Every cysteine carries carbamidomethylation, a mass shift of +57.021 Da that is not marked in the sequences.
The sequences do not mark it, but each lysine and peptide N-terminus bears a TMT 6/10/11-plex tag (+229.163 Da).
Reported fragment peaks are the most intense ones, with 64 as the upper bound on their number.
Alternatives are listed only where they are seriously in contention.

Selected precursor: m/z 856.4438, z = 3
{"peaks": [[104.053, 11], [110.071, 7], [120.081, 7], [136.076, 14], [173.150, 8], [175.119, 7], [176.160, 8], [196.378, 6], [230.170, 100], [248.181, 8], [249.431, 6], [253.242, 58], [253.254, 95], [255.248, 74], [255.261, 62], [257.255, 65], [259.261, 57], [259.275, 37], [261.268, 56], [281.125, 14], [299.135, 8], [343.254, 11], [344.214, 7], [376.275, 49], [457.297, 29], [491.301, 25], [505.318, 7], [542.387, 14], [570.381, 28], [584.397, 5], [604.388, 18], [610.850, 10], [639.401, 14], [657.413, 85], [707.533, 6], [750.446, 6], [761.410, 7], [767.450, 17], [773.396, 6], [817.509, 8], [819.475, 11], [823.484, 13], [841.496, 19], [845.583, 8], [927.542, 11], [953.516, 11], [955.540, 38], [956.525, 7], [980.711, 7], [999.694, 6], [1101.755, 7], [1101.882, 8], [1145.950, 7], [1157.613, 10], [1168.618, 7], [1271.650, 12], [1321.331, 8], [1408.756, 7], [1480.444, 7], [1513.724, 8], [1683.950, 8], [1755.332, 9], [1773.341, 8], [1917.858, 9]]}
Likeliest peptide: LNLSPSNMANQNTGEYLDK - 99%
Modified residues: only the fixed ones | Calculated mass: 2566.3103 Da | Explained intensity: 42% | Protein's organism: Mytilus galloprovincialis | Measured neutral mass: 2566.310 Da | Order not fixed by the main ion series: P5-S6, M8-A9, Q11-T13, G14-E15
Assignments: 104.053 [imm(M)], 136.076 [imm(Y)], 230.170 [whole tag], 281.125 [int PSN-H2O], 299.135 [int PSN], 343.254 [b1], 376.275 [y1], 457.297 [b2], 491.301 [y2], 542.387 [a3], 570.381 [b3], 604.388 [y3], 639.401 [b4-H2O], 657.413 [b4], 767.450 [y4], 823.484 [b6-H2O], 841.496 [b6], 927.542 [a7], 953.516 [y6], 955.540 [b7], 1157.613 [b9], 1271.650 [b10]

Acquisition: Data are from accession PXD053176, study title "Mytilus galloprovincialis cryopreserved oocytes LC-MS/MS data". In terms of species, the sample is from Mytilus galloprovincialis. Experimental condition: material: oocytes; multiplexed conditions: seawater control, DMSO 1.5 M, ethylene glycol 1.5 M, each cryoprotectant with flash freezing or monitored slow freezing; fraction: 5. For digestion, trypsin was used. The mass spectrometer was LTQ Orbitrap Elite.